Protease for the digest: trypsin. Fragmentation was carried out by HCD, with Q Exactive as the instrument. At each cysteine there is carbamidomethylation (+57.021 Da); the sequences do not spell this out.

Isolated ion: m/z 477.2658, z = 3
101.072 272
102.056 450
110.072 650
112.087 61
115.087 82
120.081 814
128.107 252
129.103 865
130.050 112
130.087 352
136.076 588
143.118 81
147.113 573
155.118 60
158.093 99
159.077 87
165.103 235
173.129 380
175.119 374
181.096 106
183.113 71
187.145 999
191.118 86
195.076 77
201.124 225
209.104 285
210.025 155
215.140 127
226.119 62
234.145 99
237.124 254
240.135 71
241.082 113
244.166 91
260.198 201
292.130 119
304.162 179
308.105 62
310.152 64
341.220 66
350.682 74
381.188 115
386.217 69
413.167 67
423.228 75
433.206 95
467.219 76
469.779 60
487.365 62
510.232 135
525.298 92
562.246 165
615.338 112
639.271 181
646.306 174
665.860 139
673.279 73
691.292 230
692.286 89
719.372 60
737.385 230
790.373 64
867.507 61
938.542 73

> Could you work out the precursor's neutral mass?
By the relation M = (m/z − 1.00728) × 3, M is 1428.776 Da.

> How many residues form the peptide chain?
12 residues long.

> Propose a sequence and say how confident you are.
VTYQAHQDKVIK
Probability: 99%

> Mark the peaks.
101.072: immonium Q | 110.072: immonium H | 129.103: y1-H2O | 130.087: y1-NH3 | 136.076: immonium Y | 147.113: y1 | 173.129: a2 | 183.113: b2-H2O | 201.124: b2 | 260.198: y2 | 469.779: y8²⁺ | 487.365: y4 | 525.298: y9-NH3²⁺ | 615.338: y10²⁺ | 665.860: y11²⁺ | 867.507: y7 | 938.542: y8

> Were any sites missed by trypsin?
The chain stayed uncut after K9, which makes 1.

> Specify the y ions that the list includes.
y1, y2, y4, y7, y8, y10 and y11.

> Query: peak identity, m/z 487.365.
m/z 487.365 is due to y4, that is, the last 4 residues (KVIK), charge 1+.

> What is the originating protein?
Microsomal triglyceride transfer protein large subunit (MTTP, P55157, Homo sapiens), residues 176 to 187.